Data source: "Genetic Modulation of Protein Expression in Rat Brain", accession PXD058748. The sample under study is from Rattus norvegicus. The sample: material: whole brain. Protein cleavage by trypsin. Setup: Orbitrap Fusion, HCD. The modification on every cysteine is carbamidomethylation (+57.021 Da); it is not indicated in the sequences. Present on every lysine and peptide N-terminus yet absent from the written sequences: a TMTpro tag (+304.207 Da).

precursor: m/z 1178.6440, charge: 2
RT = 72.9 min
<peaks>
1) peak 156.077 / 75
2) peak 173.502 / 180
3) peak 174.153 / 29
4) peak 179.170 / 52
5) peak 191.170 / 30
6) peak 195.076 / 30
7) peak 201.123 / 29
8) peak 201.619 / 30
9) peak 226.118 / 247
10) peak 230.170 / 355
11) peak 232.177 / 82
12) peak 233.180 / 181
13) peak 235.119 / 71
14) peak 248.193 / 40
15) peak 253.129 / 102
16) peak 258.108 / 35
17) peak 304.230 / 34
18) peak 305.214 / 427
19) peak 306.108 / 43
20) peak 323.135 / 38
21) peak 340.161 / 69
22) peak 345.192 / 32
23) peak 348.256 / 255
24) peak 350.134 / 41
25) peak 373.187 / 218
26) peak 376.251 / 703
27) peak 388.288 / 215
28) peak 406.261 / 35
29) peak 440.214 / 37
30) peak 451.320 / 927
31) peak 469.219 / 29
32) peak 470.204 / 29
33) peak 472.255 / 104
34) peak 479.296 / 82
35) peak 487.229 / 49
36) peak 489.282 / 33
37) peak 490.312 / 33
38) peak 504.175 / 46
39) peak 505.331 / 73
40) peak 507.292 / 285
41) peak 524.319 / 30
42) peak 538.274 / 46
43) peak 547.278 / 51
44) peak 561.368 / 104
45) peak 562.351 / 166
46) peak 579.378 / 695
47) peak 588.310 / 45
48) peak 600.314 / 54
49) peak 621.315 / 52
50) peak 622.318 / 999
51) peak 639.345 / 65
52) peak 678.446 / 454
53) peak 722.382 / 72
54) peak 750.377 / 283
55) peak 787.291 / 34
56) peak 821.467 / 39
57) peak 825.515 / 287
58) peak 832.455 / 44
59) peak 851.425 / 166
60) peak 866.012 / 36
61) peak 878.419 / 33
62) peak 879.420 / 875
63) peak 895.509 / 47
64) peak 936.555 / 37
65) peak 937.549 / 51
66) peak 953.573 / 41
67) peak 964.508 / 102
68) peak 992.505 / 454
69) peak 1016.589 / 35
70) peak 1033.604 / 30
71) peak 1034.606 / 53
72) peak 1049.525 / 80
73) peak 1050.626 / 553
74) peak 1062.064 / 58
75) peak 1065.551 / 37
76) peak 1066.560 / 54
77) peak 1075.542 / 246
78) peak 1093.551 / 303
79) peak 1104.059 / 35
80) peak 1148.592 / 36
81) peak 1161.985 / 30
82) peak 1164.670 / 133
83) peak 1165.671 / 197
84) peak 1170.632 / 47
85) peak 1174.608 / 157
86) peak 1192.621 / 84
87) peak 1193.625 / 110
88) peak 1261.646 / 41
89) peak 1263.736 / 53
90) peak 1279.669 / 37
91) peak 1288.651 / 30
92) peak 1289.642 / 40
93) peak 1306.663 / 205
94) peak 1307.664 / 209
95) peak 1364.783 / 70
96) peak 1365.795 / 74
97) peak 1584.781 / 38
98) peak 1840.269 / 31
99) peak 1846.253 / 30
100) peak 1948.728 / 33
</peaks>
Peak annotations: {"internal TV": 201.123, "internal PQ": 226.118, "internal QE": 258.108, "intact tag": 305.214, "internal NPQ": 340.161, "a1": 348.256, "internal PQF": 373.187, "b1": 376.251, "y1": 451.320, "internal PQFV": 472.255, "a2": 479.296, "internal NPQF": 487.229, "b2-H2O": 489.282, "internal MDQE": 504.175, "b2": 507.292, "y2-H2O": 561.368, "y2-NH3": 562.351, "y2": 579.378, "internal PQFVQ": 600.314, "b3": 622.318, "y3": 678.446, "a4": 722.382, "b4": 750.377, "y4": 825.515, "a5": 851.425, "b5": 879.420, "y5-NH3": 936.555, "y5": 953.573, "a6": 964.508, "b6": 992.505, "y6-NH3": 1033.604, "y6": 1050.626, "a7": 1065.551, "b7-H2O": 1075.542, "b7": 1093.551, "y7": 1164.670, "b8-H2O": 1174.608, "b8": 1192.621, "b8+i": 1193.625, "y8": 1263.736, "b9-H2O": 1288.651, "b9-NH3": 1289.642, "b9": 1306.663, "b9+i": 1307.664, "y9": 1364.783, "y9+i": 1365.795}
Best match: AMDQEITVNPQFVQK
Confidence in the match: 0.99
Formula: C92[13C]14H172N22[15N]4O31S
Calculated mass: 2355.2754 Da
Matched intensity: 76%
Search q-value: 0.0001
Neutral mass: 2355.273 Da